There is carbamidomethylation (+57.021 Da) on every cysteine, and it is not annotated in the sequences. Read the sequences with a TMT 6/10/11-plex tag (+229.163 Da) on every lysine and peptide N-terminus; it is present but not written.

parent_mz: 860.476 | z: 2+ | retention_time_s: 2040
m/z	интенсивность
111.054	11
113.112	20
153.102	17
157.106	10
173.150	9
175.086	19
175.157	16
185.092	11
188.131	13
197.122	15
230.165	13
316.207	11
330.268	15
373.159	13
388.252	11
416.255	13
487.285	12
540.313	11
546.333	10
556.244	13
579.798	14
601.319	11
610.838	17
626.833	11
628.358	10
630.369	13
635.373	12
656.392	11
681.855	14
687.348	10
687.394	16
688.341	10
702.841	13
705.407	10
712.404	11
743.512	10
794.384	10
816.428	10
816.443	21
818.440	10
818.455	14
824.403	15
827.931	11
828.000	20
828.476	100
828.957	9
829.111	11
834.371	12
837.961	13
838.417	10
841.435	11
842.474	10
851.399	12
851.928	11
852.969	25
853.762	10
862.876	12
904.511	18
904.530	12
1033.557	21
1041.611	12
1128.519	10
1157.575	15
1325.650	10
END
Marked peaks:
904.511 → y7
1033.557 → y8
416.255 → b1
487.285 → b2
687.394 → b4
816.443 → b5
388.252 → a1
828.476 → precursor-CH4SO++
Putative IDs:
* WATVEPGVM(+15.99)GAK (45%)
* WATVEP(+15.99)GVMGAK (45%)
The fragments leave the site open.
Protein: Aamy domain-containing protein (HaLaN_21989, A0A699ZQN8); Position in protein: 153-164

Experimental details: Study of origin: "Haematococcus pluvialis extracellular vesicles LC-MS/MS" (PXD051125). Proteins were proteolysed with trypsin.